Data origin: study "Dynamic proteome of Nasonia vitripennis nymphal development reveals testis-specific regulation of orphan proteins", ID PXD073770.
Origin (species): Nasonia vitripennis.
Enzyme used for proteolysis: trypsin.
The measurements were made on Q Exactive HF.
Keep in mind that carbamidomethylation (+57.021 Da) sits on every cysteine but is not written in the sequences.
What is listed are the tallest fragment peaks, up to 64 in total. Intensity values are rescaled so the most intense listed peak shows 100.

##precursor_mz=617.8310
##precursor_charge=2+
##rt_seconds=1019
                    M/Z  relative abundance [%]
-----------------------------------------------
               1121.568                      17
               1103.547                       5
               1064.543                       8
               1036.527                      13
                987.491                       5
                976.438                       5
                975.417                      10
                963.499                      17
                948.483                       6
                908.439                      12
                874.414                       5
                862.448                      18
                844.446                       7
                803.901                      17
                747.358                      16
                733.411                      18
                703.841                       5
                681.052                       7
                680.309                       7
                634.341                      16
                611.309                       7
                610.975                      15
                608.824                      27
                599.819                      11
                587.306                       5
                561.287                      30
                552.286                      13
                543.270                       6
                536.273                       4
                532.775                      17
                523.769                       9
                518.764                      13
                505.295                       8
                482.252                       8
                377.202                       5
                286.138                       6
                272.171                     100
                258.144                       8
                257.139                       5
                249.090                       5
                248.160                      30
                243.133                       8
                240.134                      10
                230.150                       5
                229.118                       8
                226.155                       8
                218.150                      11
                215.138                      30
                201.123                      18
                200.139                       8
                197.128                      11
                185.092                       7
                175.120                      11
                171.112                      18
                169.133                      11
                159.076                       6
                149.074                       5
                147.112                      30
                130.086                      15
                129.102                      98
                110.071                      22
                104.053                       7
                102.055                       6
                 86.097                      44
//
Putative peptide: IGTTEVEKETK
Est. probability: 0.99
Runners-up: none close
Modified residues: none
Precursor error: +1.8 ppm
Explained intensity: 50%
Cleavages seen: 10 of 10
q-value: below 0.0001
Source protein: Bifunctional glutamate/proline--tRNA ligase (A0A7M7QFY7)
Location: 742-752
Precursor neutral mass: 1233.647 Da
Fragment matches:
- y1-H2O, 129.102
- imm(L/I), 86.097
- y10^2, 561.287
- y1, 147.112
- y2, 248.160
- precursor-H2O^2, 608.824
- y6, 733.411
- y7, 862.448
- b2, 171.112
- y8, 963.499
- y9^2, 532.775
- y10, 1121.568
- y5, 634.341
- y1-NH3, 130.086
- y10-H2O^2, 552.286
- y9-H2O^2, 523.769
- y4, 505.295
- y8^2, 482.252
- y9, 1064.543
- y7-H2O, 844.446
- imm(E), 102.055
- y10-H2O, 1103.547
- y3, 377.202
- b9, 987.491
- y2-H2O, 230.150